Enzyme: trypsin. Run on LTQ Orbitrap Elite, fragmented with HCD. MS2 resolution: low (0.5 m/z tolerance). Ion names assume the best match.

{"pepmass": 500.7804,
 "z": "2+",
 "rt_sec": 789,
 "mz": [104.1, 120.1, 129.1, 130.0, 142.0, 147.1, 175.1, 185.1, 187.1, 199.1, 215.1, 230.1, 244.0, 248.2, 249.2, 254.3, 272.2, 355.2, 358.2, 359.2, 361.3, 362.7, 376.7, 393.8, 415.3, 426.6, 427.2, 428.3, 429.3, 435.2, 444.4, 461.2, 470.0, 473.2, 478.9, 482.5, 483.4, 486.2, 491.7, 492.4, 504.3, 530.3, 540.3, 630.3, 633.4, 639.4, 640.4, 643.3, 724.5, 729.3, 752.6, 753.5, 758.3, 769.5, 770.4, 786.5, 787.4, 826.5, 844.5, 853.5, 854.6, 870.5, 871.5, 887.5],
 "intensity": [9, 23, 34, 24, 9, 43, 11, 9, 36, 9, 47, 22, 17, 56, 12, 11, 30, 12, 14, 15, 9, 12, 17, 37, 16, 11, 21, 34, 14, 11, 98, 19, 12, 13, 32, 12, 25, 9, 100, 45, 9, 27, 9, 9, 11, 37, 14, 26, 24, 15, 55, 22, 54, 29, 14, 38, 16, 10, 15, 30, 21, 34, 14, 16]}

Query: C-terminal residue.
Arginine, R.

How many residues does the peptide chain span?
9 amino acid residues.

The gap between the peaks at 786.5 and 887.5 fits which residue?
The gap equals 101.0 and corresponds to threonine (T), which has a residue mass of 101.0.

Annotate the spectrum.
mz,ion
491.7,precursor-H2O²⁺
444.4,y8²⁺
215.1,b2
786.5,y7
393.8,y7²⁺
187.1,a2
428.3,y3
272.2,b3 or y2
787.4,y7 M+1
887.5,y8
729.3,b7 or y6
355.2,b4-H2O
175.1,y1
826.5,b8
540.3,y4-NH3

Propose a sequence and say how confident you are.
ITGTAERPR (very strong)